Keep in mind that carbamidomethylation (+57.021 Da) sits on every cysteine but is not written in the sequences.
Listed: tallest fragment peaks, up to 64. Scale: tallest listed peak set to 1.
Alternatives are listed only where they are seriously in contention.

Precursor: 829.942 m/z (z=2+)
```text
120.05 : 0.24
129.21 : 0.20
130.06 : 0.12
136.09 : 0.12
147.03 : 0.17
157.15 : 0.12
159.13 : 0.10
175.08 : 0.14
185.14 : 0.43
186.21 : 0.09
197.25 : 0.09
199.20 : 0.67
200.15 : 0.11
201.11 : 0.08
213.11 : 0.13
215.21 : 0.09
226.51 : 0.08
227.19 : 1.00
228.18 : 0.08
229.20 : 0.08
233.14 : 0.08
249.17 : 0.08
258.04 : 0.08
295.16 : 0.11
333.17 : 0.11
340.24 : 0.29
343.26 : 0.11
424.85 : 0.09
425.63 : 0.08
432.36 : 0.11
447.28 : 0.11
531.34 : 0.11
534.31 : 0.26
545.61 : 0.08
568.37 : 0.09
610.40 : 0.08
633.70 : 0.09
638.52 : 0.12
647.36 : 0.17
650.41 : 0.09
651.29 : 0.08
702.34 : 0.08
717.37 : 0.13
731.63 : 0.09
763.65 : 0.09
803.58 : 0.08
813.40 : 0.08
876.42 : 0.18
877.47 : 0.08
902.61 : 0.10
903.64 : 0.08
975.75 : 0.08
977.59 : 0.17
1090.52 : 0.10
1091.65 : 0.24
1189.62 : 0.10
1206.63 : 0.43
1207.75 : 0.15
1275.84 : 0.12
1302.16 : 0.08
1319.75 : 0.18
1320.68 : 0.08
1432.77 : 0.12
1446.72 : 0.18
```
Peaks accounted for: {"147.03": "y1", "333.17": "y2", "447.28": "y3", "534.31": "y4", "647.36": "y5", "876.42": "y7", "977.59": "y8", "1091.65": "y9", "1206.63": "y10", "1319.75": "y11", "1432.77": "y12", "227.19": "b2", "340.24": "b3", "568.37": "b5", "129.21": "y1-H2O", "1189.62": "y10-NH3", "199.20": "a2", "159.13": "W immonium", "877.47": "y7 M+1", "1207.75": "y10 M+1", "1320.68": "y11 M+1"}
Shortlist:
- ILLLDNTNDLSNWK [secure]
Mods: none
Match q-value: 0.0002
Protein: Bifunctional aspartokinase/homoserine dehydrogenase (thrA, P57290)
Residues: 510-523

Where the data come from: The sample originates from Buchnera aphidicola str. APS (Acyrthosiphon pisum). Experimental condition: strain: APS (symbiont of Acyrthosiphon pisum); material: Buchnera cells isolated from pea aphids; host: Acyrthosiphon pisum line LSR1, 4th instar. Cleaved with trypsin. The instrument in this experiment was Orbitrap Fusion. Fragment masses are of low resolution, good to about 0.5 m/z.